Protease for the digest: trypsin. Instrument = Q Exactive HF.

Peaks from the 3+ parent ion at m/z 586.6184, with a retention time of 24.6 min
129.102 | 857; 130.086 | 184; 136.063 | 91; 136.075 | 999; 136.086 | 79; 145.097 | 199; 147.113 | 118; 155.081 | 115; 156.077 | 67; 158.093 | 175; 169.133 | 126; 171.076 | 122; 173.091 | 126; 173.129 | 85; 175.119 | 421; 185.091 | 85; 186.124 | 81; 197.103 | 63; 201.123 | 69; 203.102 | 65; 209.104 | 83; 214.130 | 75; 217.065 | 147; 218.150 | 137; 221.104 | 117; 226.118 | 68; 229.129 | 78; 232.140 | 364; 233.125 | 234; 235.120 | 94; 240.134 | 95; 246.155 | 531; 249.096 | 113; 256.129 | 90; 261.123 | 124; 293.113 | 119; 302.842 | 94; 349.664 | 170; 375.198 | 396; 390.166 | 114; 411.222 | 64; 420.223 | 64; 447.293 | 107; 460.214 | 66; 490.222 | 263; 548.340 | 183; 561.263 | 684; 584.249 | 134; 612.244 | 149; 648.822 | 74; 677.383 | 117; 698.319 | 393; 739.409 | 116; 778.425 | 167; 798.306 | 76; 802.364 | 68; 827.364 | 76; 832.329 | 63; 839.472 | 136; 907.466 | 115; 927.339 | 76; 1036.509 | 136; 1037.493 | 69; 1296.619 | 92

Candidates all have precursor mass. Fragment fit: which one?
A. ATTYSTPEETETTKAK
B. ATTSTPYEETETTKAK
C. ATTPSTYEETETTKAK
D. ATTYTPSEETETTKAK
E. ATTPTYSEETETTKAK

Pick B, ATTSTPYEETETTKAK.

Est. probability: 0.99
Identified fragments:
129.102 y1-H2O
130.086 y1-NH3
136.075 Imm-Y
145.097 a2
147.113 y1
155.081 b2-H2O
173.091 b2
201.123 y2-NH3
218.150 y2
256.129 b3-H2O
390.166 int PYE
447.293 y4
548.340 y5
648.822 y11++
677.383 y6
778.425 y7
907.466 y8
1036.509 y9
1296.619 y11